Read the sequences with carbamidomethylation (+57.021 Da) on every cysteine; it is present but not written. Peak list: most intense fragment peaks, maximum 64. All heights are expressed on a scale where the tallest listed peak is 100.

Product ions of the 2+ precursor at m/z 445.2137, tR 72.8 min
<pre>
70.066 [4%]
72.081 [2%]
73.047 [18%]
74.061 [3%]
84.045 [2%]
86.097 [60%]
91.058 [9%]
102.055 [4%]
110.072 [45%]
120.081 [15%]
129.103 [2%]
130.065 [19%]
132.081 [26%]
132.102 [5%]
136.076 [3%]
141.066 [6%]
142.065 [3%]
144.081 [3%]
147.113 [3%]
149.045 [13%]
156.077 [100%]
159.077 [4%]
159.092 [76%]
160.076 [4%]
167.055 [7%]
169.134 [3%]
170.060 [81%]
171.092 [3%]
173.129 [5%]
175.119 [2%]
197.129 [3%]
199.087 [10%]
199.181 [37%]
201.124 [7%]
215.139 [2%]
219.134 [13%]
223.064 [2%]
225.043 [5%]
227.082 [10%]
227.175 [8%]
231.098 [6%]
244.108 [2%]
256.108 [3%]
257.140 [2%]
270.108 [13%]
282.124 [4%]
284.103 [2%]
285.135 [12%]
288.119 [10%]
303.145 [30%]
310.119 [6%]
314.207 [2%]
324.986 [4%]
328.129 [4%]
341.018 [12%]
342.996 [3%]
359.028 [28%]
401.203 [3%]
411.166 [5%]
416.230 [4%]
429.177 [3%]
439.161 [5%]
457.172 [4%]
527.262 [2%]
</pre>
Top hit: WGTEIFH
Conf.: 85%
Modifications: none; Calculated mass: 888.4130 Da; Precursor error: -0.2 ppm; Bond coverage: 4 of 6; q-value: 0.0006; Observed mass: 888.413 Da; Specificity: one end was not made by the enzyme; Order not fixed by the main ion series: W1-G2, T3-E4
What each peak is:
<pre>
70.066 [4%] n/a
72.081 [2%] n/a
73.047 [18%] n/a
74.061 [3%] Imm-T
84.045 [2%] Imm-E-H2O
86.097 [60%] Imm-L/I
91.058 [9%] n/a
102.055 [4%] Imm-E
110.072 [45%] Imm-H
120.081 [15%] Imm-F
129.103 [2%] n/a
130.065 [19%] n/a
132.081 [26%] n/a
132.102 [5%] n/a
136.076 [3%] n/a
141.066 [6%] int GT-H2O
142.065 [3%] n/a
144.081 [3%] n/a
147.113 [3%] n/a
149.045 [13%] n/a
156.077 [100%] y1
159.077 [4%] int GT
159.092 [76%] Imm-W
160.076 [4%] n/a
167.055 [7%] n/a
169.134 [3%] n/a
170.060 [81%] n/a
171.092 [3%] n/a
173.129 [5%] n/a
175.119 [2%] n/a
197.129 [3%] n/a
199.087 [10%] n/a
199.181 [37%] n/a
201.124 [7%] n/a
215.139 [2%] n/a
219.134 [13%] n/a
223.064 [2%] n/a
225.043 [5%] n/a
227.082 [10%] n/a
227.175 [8%] n/a
231.098 [6%] int TE
244.108 [2%] b2
256.108 [3%] n/a
257.140 [2%] n/a
270.108 [13%] int GTE-H2O
282.124 [4%] n/a
284.103 [2%] n/a
285.135 [12%] y2-H2O
288.119 [10%] int GTE
303.145 [30%] y2
310.119 [6%] n/a
314.207 [2%] n/a
324.986 [4%] n/a
328.129 [4%] n/a
341.018 [12%] n/a
342.996 [3%] n/a
359.028 [28%] n/a
401.203 [3%] int GTEI
411.166 [5%] n/a
416.230 [4%] y3
429.177 [3%] n/a
439.161 [5%] n/a
457.172 [4%] n/a
527.262 [2%] y4-H2O
</pre>

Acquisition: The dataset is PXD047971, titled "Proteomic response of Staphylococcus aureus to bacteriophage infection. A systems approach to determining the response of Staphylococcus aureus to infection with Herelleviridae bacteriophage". Organism(s): Staphylococcus aureus. Proteolytic enzyme: trypsin. Acquisition instrument: Q Exactive HF.